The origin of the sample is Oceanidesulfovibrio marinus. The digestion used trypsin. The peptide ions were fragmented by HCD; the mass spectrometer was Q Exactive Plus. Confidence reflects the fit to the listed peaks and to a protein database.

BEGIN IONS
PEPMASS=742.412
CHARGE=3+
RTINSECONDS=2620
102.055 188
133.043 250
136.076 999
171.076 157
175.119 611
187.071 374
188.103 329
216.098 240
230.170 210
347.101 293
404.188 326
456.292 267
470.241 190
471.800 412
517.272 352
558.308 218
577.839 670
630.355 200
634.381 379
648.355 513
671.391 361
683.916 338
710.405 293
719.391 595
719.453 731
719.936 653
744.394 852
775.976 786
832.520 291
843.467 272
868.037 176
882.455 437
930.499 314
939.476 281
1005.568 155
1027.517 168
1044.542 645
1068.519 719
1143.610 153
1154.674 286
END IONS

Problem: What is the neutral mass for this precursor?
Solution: Applying (m/z − 1.00728) × 3 yields 2224.214 Da.

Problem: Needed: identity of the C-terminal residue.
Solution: Arginine, R.

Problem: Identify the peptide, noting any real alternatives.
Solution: NTC(cam)DALIAVLPDK(tmt)EPALR
Probability: 99%
Lower-ranked matches: none

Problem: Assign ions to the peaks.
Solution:
y12++	775.976
y8++	577.839
y1	175.119
y6++	471.800
y9++	634.381
y10++	683.916
a2	188.103
internal C(cam)DA	347.101
y13++	832.520
y8	1154.674
y4	456.292
imm(C(cam))	133.043
b2	216.098
cleaved tag	230.170
imm(E)	102.055
y14++	868.037
y16++	1005.568

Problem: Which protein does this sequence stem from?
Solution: ABC transporter substrate-binding protein (E8L03_20295, A0ABX6NM38), residues 180 to 197; it is shared, with other genes numbering 1.